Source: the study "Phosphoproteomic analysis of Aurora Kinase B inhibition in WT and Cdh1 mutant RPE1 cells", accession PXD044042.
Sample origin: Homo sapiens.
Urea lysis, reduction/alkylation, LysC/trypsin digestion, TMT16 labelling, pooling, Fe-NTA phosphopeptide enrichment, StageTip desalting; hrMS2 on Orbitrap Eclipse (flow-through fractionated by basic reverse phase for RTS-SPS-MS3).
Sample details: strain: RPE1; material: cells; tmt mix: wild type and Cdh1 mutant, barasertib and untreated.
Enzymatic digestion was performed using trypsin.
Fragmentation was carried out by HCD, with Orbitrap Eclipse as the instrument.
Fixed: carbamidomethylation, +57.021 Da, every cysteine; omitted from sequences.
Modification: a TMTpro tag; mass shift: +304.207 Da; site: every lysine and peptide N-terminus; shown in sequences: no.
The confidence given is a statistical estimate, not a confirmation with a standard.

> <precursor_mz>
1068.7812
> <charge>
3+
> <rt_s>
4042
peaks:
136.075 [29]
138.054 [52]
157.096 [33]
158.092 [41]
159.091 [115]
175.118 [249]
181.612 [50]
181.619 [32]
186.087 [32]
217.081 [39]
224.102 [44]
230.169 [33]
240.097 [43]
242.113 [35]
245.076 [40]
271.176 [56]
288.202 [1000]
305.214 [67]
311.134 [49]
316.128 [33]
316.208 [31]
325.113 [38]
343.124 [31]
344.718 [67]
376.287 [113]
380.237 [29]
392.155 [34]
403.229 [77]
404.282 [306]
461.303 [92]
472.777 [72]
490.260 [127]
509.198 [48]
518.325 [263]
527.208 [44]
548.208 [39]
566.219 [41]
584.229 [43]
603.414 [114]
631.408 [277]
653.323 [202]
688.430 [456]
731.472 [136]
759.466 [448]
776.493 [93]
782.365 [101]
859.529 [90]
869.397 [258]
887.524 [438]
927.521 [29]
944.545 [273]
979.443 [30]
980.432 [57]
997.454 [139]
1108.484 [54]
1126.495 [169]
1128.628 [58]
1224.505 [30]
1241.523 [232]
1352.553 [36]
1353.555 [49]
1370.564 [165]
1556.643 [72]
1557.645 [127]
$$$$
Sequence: VGGLGAQGPSGS[+79.9663]S[+79.9663]EWEDEQSEYSDIR
Estimated confidence: 80%
Other possibilities: VGGLGAQGPS[+79.9663]GSS[+79.9663]EWEDEQSEYSDIR (prob. 10%); VGGLGAQGPS[+79.9663]GS[+79.9663]SEWEDEQSEYSDIR (prob. 10%)
Protein: Stanniocalcin-2 (STC2, O76061) | Location: 276-301 | Observed mass: 3203.322 Da
Fragment matches, assuming the first: [(136.075, "immonium Y"), (158.092, "y1-NH3"), (159.091, "immonium W"), (175.118, "y1"), (186.087, "QG internal"), (217.081, "SE internal"), (224.102, "GPS-H2O internal"), (242.113, "GPS internal"), (245.076, "ED internal"), (271.176, "y2-NH3"), (288.202, "y2"), (305.214, "intact tag"), (316.128, "EW internal"), (376.287, "a1"), (403.229, "y3"), (404.282, "b1"), (461.303, "b2"), (490.260, "y4"), (518.325, "b3"), (603.414, "a4"), (631.408, "b4"), (653.323, "y5"), (688.430, "b5"), (731.472, "a6"), (759.466, "b6"), (782.365, "y6"), (859.529, "a7"), (869.397, "y7"), (887.524, "b7"), (927.521, "b8-NH3"), (944.545, "b8"), (979.443, "y8-H2O"), (980.432, "y8-NH3"), (997.454, "y8"), (1108.484, "y9-H2O"), (1126.495, "y9"), (1128.628, "b10"), (1224.505, "y10-NH3"), (1241.523, "y10"), (1352.553, "y11-H2O"), (1353.555, "y11-H2O 13C"), (1370.564, "y11"), (1556.643, "y12"), (1557.645, "y12 13C")]